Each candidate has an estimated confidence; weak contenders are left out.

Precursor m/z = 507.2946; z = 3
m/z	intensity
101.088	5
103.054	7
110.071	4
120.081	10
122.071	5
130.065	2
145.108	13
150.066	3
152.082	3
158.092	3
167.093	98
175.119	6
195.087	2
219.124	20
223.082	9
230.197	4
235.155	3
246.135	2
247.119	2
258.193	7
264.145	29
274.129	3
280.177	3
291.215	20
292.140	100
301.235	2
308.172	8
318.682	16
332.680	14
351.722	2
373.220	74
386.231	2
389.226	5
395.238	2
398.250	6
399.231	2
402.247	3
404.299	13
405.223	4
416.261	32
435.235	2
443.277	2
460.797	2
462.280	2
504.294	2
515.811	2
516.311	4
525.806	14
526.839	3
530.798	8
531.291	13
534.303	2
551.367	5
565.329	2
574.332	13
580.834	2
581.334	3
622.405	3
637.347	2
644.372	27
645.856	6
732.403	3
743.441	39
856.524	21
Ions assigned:
- 175.119: y1
- 416.261: y3
- 531.291: y4
- 644.372: y5
- 743.441: y6
- 856.524: y7
- 525.806: y8++
- 574.332: y9++
- 258.193: b1
- 373.220: b2
- 332.680: b4++
- 389.226: b5++
- 158.092: y1-NH3
- 398.250: y3-H2O
- 399.231: y3-NH3
- 565.329: y9-H2O++
- 230.197: a1
- 405.223: int. PH[Carbamidomethyl]L
- 504.294: int. PH[Carbamidomethyl]LV
- 732.403: int. PH[Carbamidomethyl]LVLD
- 110.071: H immonium
- 145.108: intact tag
Putative peptide: [iTRAQ4plex]-LDPH[Carbamidomethyl]LVLDQLR [fairly high]
Calculated monoisotopic mass: 1518.8640 Da
Intensity explained: 42%
Precursor neutral mass: 1518.862 Da
Residues whose order the peaks leave open: Q9-L10

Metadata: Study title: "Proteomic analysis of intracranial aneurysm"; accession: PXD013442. The sample was sourced from Homo sapiens. The sample: material: brain vessel tissue; groups in itraq mix: control and three intracranial aneurysm subgroups (pooled). Peptides were produced with trypsin as the protease. Setup: LTQ Orbitrap, HCD.